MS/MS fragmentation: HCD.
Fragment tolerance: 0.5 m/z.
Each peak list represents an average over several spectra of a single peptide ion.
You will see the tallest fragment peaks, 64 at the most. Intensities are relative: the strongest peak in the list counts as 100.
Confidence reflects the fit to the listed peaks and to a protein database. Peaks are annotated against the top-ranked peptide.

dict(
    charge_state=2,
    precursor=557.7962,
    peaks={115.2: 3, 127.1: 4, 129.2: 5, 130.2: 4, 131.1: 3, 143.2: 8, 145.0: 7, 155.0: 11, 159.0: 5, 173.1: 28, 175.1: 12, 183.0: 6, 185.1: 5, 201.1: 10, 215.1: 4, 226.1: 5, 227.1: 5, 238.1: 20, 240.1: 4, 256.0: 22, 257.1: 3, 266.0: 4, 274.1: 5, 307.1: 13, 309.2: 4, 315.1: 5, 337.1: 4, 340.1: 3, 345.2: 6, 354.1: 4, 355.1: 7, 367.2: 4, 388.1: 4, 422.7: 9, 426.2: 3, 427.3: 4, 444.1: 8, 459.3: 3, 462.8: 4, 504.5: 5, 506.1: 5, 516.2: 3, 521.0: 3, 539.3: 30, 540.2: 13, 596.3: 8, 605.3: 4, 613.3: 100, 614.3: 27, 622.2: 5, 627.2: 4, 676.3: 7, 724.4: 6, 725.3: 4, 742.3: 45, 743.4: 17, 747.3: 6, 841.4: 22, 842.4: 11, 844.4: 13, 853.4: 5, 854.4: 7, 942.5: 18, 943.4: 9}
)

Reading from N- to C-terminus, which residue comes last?
Arginine, i.e. R.

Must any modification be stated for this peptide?
Negative.

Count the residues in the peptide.
A total of 10 residues.

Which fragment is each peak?
145.0 → a2
155.0 → b2-H2O
173.1 → b2
175.1 → y1
256.0 → b3-H2O
307.1 → y5++
345.2 → a4
355.1 → b4-H2O
388.1 → y3
516.2 → y4
596.3 → y5-NH3
613.3 → y5
614.3 → y5 M+1
724.4 → y6-H2O
742.3 → y6
743.4 → y6 M+1
841.4 → y7 or b8
942.5 → y8
943.4 → y8 M+1

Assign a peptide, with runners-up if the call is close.
ATTVEPQNVR
Confidence: 0.99
Competing matches: none

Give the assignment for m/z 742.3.
Peak at m/z 742.3, assigned y6: the last 6 residues (EPQNVR), charge 1+.